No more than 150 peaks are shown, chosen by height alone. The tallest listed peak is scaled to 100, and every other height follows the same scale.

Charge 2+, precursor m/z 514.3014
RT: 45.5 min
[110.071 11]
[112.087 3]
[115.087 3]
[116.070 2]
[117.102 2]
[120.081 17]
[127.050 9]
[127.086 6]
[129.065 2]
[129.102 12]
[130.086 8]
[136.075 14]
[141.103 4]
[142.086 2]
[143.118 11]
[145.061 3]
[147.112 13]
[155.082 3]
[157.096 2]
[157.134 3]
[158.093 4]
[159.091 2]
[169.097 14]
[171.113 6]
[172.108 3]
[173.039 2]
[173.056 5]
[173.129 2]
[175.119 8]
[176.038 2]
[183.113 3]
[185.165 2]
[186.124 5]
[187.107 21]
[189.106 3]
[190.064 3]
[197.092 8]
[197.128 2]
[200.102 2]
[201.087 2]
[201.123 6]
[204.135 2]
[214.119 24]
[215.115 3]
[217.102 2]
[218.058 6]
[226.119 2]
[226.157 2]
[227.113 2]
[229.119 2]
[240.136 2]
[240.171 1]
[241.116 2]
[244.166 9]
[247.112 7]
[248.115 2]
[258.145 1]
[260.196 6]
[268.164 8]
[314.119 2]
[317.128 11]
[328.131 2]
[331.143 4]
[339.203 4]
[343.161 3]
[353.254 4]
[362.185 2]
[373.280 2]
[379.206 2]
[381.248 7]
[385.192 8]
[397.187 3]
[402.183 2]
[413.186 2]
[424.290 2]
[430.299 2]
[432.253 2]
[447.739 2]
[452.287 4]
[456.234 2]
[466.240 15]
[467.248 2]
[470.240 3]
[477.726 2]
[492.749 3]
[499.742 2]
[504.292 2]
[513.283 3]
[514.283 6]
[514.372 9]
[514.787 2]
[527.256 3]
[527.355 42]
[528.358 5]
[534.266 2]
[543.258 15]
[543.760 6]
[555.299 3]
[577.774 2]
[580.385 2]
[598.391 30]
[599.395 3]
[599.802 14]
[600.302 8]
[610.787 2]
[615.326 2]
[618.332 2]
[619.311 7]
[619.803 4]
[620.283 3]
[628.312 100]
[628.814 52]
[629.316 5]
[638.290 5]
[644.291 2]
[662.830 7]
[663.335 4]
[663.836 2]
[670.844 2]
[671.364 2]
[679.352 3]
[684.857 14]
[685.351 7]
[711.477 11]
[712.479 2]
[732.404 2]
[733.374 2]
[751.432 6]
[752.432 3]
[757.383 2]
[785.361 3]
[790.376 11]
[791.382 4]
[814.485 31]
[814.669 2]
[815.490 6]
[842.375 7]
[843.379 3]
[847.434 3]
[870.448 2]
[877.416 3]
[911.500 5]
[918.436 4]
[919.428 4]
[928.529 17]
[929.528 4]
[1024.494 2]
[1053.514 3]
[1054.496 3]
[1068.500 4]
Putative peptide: VNCLAPGLIK, 99%
Modified residues: none; Chemical formula: C46H82N12O12S; Calculated mass: 1026.5896 Da; Precursor mass error: -1.3 ppm; Explained intensity: 30%; Cleavages seen: 9 of 9; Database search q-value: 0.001
Peak identities: y1 (147.112) | y2 (260.196) | y3 (373.280) | y4 (430.299) | y5 (527.355) | y6 (598.391) | y7 (711.477) | y8 (814.485) | y9 (928.529) | b2 (214.119) | b3 (317.128) | y1-H2O (129.102) | y1-NH3 (130.086) | y9-NH3 (911.500) | b2-NH3 (197.092) | b4-NH3 (413.186) | a2 (186.124) | int(APG) (226.119) | int(PGL) (268.164) | int(NCL) (331.143) | int(LAPG) (339.203) | int(PGLI) (381.248) | int(CLAP) (385.192) | int(NCLA) (402.183) | y5 isotope (528.358) | y6 isotope (599.395) | y7 isotope (712.479) | y8 isotope (815.490) | y9 isotope (929.528)

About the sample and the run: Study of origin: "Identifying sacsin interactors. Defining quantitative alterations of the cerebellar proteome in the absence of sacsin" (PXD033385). Organisms in this study: Homo sapiens and Mus musculus. The sample: strain: C57BL/6; material: cerebellum; genotype: wild type; extract: whole tissue lysate (8 M urea); method: Orbitrap Exploris 480. Digest: trypsin. How were the ions fragmented? By HCD.